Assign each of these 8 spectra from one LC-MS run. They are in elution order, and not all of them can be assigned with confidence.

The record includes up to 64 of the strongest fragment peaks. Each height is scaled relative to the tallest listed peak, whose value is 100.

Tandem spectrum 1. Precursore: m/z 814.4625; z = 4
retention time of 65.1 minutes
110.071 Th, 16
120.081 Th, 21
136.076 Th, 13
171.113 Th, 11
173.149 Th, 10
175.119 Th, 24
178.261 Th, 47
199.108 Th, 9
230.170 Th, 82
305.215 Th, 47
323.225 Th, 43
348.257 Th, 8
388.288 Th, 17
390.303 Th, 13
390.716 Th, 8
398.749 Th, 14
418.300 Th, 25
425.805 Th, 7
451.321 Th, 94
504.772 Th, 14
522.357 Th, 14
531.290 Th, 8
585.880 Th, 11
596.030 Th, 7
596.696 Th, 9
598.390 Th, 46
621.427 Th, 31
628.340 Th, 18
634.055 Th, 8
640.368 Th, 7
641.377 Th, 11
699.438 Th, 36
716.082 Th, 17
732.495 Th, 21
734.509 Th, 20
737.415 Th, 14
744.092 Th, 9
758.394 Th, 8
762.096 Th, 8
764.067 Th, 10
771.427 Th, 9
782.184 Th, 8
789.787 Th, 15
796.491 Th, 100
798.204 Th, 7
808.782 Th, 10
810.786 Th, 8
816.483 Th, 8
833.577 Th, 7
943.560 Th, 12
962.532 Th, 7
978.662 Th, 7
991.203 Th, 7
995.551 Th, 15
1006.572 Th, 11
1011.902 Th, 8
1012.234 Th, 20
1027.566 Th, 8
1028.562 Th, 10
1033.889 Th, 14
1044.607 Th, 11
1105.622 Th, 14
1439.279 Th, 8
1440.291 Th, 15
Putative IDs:
#1 (tmtpro)-LK(tmtpro)QM(ox)YGK(tmtpro)GEMDTFPTFK(tmtpro) with an M+1 precursor, probability 55%
#2 (tmtpro)-LK(tmtpro)QMYGK(tmtpro)GEM(ox)DTFPTFK(tmtpro) with an M+1 precursor, probability 45%
Localization is not certain.
Fragment assignments, assuming the first:
  796.49 y4
  451.32 y1
  305.22 whole tag
  598.39 y2
  699.44 y3
  418.30 b1
  120.08 imm F
  398.75 y4^2
  737.42 b11^3
  1105.62 b11^2
  390.30 a1
  136.08 imm Y
  943.56 y5
  1044.61 y6
  978.66 b3
  833.58 b2-NH3
  425.81 b2^2

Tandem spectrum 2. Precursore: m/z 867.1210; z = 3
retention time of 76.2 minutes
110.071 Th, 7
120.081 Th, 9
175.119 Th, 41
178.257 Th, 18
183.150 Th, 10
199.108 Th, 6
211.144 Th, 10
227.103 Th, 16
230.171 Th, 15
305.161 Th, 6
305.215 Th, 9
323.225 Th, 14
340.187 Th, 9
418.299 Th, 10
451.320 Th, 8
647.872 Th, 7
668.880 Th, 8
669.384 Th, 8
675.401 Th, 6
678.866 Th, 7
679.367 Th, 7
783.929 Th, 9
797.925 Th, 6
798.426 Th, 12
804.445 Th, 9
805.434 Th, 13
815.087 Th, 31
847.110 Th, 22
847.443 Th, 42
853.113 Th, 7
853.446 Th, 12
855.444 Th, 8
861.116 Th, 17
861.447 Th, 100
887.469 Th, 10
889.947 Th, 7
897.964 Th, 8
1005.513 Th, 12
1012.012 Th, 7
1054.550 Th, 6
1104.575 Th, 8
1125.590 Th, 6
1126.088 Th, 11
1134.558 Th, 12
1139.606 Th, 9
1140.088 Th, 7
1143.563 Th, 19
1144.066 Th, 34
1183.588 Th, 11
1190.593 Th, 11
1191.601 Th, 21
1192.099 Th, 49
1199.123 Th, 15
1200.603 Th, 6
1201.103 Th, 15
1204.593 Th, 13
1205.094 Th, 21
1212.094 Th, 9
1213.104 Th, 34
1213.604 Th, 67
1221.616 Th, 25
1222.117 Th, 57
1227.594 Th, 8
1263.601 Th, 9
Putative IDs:
#1 (tmtpro)-LQEEIQLREEAENNLAAFR with a sodium ion in place of a proton (+21.982 Da) (unlocalised), probability 90%
Fragment assignments:
  861.45 prec-NH3^3
  175.12 y1
  861.12 prec-H2O^3
  805.43 y7
  1005.51 y9
  798.43 b10^2 M+1
  1134.56 y10
  887.47 y15^2
  418.30 b1
  305.22 whole tag
  1263.60 y11
  120.08 imm F
  669.38 b8^2 M+1
  897.96 b12^2
  668.88 b8^2
  1012.01 b14^2
  797.93 b10^2
  305.16 y2-NH3
  675.40 b3

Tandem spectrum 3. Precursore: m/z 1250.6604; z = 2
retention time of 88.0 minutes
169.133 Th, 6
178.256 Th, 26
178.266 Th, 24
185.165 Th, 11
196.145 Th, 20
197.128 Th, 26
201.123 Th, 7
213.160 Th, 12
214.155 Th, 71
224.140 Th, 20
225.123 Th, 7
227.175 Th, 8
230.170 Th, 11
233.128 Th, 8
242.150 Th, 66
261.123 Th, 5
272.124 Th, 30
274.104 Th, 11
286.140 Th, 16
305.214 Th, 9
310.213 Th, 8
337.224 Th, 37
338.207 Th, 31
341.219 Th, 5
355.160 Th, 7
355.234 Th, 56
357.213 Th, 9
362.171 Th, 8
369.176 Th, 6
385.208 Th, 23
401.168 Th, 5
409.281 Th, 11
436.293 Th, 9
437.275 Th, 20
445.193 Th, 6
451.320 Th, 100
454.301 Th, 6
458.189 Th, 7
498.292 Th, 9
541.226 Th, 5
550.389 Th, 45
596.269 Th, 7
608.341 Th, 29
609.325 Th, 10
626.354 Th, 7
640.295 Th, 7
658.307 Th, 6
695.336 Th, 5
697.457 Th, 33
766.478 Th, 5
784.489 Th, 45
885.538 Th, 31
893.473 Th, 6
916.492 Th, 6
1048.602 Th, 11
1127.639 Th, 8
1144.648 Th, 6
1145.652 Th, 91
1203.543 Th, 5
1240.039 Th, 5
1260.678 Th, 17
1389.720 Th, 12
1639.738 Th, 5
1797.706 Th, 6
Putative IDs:
#1 QILVGDIGDTVEDPYTSFVK(tmtpro), probability 99%
Formula: C107[13C]7H179N23[15N]2O37
Explained intensity: 81%
Order taken from the database: Q1-I2, G5-D6, I7-V11
Fragment assignments:
  451.32 y1
  1145.65 y7
  214.16 a2
  242.15 b2
  355.23 b3
  550.39 y2
  784.49 y4
  337.22 b3-H2O
  697.46 y3
  885.54 y5
  338.21 b3-NH3
  272.12 internal-VGD
  608.34 b6-H2O
  385.21 internal-LVGD
  224.14 b2-H2O
  437.28 b4-NH3
  1260.68 y8
  286.14 internal-GDI
  213.16 internal-LV
  1389.72 y9
  1048.60 y6
  185.17 internal-LV-CO
  274.10 internal-GDT
  609.33 b6-NH3
  305.21 whole tag
  436.29 b4-H2O
  233.13 internal-PY-CO
  227.18 internal-IL
  1127.64 y7-H2O
  362.17 internal-PYT
  626.35 b6
  596.27 internal-PYTSF
  225.12 b2-NH3
  201.12 internal-TV
  445.19 internal-DTVE
  893.47 b9-H2O
  454.30 b4
  766.48 y4-H2O
  261.12 internal-PY
  695.34 internal-PYTSFV
  401.17 internal-DIGD

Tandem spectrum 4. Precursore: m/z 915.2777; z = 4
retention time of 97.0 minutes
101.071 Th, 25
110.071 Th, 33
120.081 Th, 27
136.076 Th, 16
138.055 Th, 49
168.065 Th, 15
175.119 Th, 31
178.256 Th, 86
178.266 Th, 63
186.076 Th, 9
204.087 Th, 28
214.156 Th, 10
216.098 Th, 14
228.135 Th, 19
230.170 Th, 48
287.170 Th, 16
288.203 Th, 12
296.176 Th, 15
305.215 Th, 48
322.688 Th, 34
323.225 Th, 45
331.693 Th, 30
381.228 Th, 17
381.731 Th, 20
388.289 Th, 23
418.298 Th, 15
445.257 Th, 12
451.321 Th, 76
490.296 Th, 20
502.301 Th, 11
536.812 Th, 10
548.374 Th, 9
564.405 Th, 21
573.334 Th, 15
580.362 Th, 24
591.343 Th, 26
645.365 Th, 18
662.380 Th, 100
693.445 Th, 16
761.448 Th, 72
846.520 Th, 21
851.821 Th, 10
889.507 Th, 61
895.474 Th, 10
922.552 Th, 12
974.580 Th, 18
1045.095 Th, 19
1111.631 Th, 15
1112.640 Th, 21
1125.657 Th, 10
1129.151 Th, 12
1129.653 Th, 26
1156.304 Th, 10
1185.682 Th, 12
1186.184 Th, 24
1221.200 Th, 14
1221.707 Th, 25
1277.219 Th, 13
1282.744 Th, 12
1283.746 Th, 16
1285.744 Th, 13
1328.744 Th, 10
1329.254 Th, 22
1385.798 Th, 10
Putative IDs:
#1 (tmtpro)-GQTAVQISQALGLN(deam)K(tmtpro)EEGIHQGFQLLLR, probability 45%
#2 (tmtpro)-GQTAVQISQALGLNK(tmtpro)EEGIHQGFQLLLR with an M+1 precursor, probability 10%
The extra dalton could be deamidation or an isotope peak.
Fragment assignments, assuming the first:
  662.38 b4
  761.45 b5
  889.51 b6
  305.22 whole tag
  110.07 imm H
  175.12 y1
  120.08 imm F
  591.34 b3
  101.07 imm Q
  1221.71 y19^2 M+1
  1186.18 y18^2 M+1
  1329.25 y21^2 M+1
  846.52 y7
  1112.64 y9 M+1
  490.30 b2
  974.58 y8
  1111.63 y9
  573.33 b3-H2O
  1221.20 y19^2
  288.20 y2
  1185.68 y18^2
  502.30 internal-FQLL
  1328.74 y21^2

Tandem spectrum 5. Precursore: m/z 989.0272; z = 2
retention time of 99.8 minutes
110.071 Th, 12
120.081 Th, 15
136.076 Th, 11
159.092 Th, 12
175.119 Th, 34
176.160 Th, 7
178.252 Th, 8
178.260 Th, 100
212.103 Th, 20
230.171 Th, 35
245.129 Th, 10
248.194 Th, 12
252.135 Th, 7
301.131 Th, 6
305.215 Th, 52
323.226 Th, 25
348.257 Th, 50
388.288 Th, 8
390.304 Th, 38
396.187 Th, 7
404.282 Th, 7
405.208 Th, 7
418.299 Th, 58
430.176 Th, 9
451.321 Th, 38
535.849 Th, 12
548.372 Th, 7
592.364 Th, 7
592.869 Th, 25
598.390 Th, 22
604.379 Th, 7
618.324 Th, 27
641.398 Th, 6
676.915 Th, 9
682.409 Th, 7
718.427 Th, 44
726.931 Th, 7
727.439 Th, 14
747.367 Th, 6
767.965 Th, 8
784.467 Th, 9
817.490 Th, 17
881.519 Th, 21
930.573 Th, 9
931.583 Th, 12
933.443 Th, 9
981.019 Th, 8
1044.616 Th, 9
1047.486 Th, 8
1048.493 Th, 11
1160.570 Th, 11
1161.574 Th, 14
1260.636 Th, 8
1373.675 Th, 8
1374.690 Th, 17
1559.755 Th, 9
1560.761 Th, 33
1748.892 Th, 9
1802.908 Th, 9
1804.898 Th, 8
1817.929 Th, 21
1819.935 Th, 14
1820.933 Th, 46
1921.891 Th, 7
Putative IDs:
#1 (tmtpro)-IWNVINWENVTER, probability 99%
Formula: C84[13C]7H138N22[15N]2O25
Explained intensity: 35%
Cleavage: one end was not made by the enzyme
Order taken from the database: N9-V10, T11-E12
Fragment assignments:
  418.30 b1
  305.22 whole tag
  718.43 b3
  390.30 a1
  175.12 y1
  618.32 y5
  817.49 b4
  1161.57 y9 M+1
  159.09 imm W
  1160.57 y9
  1559.76 y12
  430.18 internal-NWE
  1044.62 b6
  933.44 y7
  930.57 b5
  1047.49 y8
  1373.68 y11
  604.38 b2
  405.21 y3
  747.37 y6

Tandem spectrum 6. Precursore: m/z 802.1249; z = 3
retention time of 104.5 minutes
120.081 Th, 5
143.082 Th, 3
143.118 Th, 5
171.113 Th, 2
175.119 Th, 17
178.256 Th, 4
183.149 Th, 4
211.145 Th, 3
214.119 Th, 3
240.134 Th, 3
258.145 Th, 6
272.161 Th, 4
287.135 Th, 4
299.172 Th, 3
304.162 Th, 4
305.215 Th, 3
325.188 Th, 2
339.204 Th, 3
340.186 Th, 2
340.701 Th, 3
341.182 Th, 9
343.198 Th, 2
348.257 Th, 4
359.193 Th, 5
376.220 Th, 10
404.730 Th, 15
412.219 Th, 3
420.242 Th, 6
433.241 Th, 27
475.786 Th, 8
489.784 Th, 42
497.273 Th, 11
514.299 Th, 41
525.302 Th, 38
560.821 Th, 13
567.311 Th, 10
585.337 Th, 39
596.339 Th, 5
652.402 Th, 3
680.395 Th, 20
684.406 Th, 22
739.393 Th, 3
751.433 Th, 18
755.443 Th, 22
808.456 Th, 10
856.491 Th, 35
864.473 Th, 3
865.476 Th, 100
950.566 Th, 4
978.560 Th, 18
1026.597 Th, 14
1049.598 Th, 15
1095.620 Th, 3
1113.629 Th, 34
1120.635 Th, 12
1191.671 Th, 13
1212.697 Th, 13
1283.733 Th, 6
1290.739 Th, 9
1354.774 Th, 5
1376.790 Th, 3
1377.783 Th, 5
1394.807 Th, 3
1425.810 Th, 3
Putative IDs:
#1 (tmtpro)-LADFGVAGQLTDTMAK(tmtpro)R with an M+2 precursor, probability 50%
Fragment assignments:
  751.43 b4
  978.56 b7
  175.12 y1
  808.46 b5
  120.08 imm F
  1377.78 b11
  950.57 a7
  305.22 whole tag

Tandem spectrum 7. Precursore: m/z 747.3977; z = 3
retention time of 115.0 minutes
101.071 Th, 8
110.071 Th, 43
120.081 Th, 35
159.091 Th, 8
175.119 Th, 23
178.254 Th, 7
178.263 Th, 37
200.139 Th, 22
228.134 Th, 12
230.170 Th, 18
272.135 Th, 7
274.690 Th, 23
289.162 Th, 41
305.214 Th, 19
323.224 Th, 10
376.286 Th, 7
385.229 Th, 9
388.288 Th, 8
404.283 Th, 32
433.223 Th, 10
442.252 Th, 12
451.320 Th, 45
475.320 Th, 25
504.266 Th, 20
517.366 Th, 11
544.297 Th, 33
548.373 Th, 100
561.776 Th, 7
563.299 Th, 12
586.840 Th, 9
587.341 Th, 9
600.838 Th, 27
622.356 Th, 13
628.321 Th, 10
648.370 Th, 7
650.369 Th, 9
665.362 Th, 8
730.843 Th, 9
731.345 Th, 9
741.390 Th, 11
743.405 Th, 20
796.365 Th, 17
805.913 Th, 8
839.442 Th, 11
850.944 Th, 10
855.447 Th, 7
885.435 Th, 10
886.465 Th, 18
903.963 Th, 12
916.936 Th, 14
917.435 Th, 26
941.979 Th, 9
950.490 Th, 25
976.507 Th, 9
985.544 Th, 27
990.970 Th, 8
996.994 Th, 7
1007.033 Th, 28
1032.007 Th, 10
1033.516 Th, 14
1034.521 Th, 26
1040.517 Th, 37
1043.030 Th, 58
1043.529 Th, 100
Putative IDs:
#1 (tmtpro)-EEISLLEDLNQVIENR with a sodium ion in place of a proton (+21.982 Da) (unlocalised), probability 40%
Fragment assignments:
  289.16 y2
  985.54 y8
  175.12 y1
  305.21 whole tag
  903.96 y15^2
  563.30 b2
  839.44 y14^2
  741.39 prec-H2O^3
  101.07 imm Q
  272.14 y2-NH3
  561.78 y9^2

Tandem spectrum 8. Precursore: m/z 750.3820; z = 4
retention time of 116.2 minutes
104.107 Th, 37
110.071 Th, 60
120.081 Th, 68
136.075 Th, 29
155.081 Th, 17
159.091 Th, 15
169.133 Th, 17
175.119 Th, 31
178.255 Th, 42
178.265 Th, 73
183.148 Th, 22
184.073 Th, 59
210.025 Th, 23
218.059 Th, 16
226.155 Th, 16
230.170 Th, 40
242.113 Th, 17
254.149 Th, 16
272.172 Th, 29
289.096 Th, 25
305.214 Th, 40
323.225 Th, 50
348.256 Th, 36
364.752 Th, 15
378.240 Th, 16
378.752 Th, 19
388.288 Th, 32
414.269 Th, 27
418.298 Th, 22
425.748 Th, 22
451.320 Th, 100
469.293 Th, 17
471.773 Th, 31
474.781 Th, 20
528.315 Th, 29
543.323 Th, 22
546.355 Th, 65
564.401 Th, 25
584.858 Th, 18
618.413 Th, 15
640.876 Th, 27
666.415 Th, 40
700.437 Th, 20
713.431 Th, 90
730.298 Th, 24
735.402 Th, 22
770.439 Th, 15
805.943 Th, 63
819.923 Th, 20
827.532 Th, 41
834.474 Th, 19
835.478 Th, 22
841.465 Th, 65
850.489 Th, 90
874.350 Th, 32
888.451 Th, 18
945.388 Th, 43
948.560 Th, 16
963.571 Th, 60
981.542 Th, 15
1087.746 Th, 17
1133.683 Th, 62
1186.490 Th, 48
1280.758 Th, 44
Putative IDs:
#1 AMFHGGESGATGTIAGC(cam)LFGLLHGLATVPR, probability 90%
Formula: C132H208N38O38S2
Explained intensity: 42%
Order taken from the database: A1-E7, S8-G9, T11-I14, G16-L18, G20-L21, G24-L25, A26-V28
Fragment assignments:
  713.43 y7
  850.49 y8
  120.08 imm F
  841.47 y16^2
  805.94 y15^2
  1133.68 y11
  963.57 y9
  110.07 imm H
  1186.49 b13-H2O
  1280.76 y12
  945.39 b10
  874.35 b9
  175.12 y1
  272.17 y2
  640.88 y12^2
  289.10 internal-AGC(cam)
  730.30 b7
  543.32 y5
  425.75 y8^2
  218.06 internal-GC(cam)

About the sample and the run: Sample: Mus musculus. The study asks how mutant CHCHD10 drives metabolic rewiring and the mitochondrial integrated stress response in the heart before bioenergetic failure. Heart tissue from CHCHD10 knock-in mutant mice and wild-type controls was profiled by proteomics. Sample conditions: material: heart. The proteins had been digested by trypsin. The mass spectrometer used was Orbitrap Fusion Lumos, with HCD as the fragmentation method.